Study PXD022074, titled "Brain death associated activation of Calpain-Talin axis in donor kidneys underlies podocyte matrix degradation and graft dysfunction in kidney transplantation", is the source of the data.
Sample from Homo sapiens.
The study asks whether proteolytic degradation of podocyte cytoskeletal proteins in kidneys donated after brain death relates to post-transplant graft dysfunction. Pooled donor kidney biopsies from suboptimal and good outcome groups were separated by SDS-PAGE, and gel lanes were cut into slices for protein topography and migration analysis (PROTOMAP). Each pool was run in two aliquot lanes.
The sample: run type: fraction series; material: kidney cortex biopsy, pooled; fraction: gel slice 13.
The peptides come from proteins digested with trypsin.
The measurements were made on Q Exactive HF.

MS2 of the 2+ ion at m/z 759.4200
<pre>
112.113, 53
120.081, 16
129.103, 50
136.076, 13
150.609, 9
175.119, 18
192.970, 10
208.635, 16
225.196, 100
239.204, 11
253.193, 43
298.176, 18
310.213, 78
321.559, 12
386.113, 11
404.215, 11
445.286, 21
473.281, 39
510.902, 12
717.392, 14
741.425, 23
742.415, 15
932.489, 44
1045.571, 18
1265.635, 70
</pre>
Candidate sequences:
1. [+26.0157]-ILGYINTGKQEGAK - 40%
Measured neutral mass: 1516.825 Da
Peak assignments:
<pre>
112.113, 53 <a_1>
120.081, 16 <none>
129.103, 50 <y_1-H2O>
136.076, 13 <immonium Y>
150.609, 9 <none>
175.119, 18 <none>
192.970, 10 <none>
208.635, 16 <none>
225.196, 100 <a_2>
239.204, 11 <none>
253.193, 43 <b_2>
298.176, 18 <none>
310.213, 78 <b_3>
321.559, 12 <none>
386.113, 11 <none>
404.215, 11 <y_4>
445.286, 21 <a_4>
473.281, 39 <b_4>
510.902, 12 <none>
717.392, 14 <y_7>
741.425, 23 <none>
742.415, 15 <none>
932.489, 44 <y_9>
1045.571, 18 <y_10>
1265.635, 70 <y_12>
</pre>